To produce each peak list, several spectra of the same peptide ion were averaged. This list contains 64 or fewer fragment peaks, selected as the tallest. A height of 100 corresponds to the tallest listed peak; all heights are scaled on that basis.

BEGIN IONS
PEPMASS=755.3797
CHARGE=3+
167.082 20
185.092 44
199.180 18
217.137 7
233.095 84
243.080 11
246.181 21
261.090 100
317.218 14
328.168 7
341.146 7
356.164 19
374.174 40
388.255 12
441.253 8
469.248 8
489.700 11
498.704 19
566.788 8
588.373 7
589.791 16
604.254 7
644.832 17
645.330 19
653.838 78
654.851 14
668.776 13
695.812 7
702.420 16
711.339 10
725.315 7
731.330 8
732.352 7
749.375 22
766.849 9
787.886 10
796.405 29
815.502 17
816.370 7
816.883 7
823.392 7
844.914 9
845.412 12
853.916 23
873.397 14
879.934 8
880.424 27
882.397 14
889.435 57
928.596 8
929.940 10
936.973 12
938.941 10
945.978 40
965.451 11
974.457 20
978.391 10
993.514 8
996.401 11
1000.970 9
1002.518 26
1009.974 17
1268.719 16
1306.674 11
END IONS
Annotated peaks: {"246.181": "y2", "317.218": "y3", "388.255": "y4", "588.373": "y6", "702.420": "y7", "815.502": "y8", "928.596": "y9", "1268.719": "y12", "711.339": "y13++", "796.405": "y15++", "853.916": "y16++", "889.435": "y17++", "945.978": "y18++", "1002.518": "y19++", "261.090": "b2", "374.174": "b3", "996.401": "b9", "787.886": "y15-NH3++", "844.914": "y16-H2O++", "845.412": "y16-NH3++", "880.424": "y17-H2O++", "936.973": "y18-H2O++", "993.514": "y19-H2O++", "243.080": "b2-H2O", "356.164": "b3-H2O", "469.248": "b4-H2O", "978.391": "b9-H2O", "233.095": "a2", "749.375": "parent-H2O+++", "341.146": "internal-PNE"}
Candidates:
1) EMLIADGIDPNELLNSLAAVK + a potassium ion in place of a proton (+37.956 Da) (site open) [99%]

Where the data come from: The sample comes from Escherichia coli. Fragmentation mode: HCD.